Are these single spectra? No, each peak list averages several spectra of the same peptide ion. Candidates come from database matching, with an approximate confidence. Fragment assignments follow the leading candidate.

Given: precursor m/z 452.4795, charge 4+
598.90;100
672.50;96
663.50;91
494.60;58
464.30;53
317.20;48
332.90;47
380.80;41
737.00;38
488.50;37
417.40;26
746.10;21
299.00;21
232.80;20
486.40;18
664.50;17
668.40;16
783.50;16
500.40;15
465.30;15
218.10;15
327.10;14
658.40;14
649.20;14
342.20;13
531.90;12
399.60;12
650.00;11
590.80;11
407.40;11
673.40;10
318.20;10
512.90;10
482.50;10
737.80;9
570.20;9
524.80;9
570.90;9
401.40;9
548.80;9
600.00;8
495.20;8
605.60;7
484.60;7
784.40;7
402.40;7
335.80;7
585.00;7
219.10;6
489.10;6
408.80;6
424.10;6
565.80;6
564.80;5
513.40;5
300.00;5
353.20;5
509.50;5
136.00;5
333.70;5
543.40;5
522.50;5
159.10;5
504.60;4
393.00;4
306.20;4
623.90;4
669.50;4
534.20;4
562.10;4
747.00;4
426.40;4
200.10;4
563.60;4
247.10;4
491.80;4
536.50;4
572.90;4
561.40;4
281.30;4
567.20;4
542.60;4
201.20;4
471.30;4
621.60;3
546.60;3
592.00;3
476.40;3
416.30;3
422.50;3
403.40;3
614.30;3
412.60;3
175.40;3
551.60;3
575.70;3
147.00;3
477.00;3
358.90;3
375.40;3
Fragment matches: 218.10 [y2 +AK], 317.20 [y3 +V], 464.30 [y4 +F], 232.80 [y4++], 668.40 [y6 +GF], 783.50 [y7 +D], 494.60 [y13+++], 327.10 [b2 +YY], 424.10 [b3 +P], 512.90 [b8++], 570.20 [b9++ +D], 380.80 [b9+++], 598.90 [b10++ +G], 672.50 [b11++ +F], 746.10 [b12++ +F], 663.50 [b11-H2O++], 737.00 [b12-H2O++], 465.30 [y4 isotope], 669.50 [y6 isotope], 784.40 [y7 isotope]
Peptide candidates:
1) YYPHVHNIDGFFVAK 0.99
Modified residues: none
Molecular formula: C88H119N21O21
Intensity explained: 53%
Bond coverage: 8 of 14
Protein's organism: Schizosaccharomyces pombe
Residues the ladder does not order: H4-I8, A14-K15

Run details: Sample origin: Schizosaccharomyces pombe. Acquired with CID fragmentation. Fragment m/z values are accurate only to about 0.5.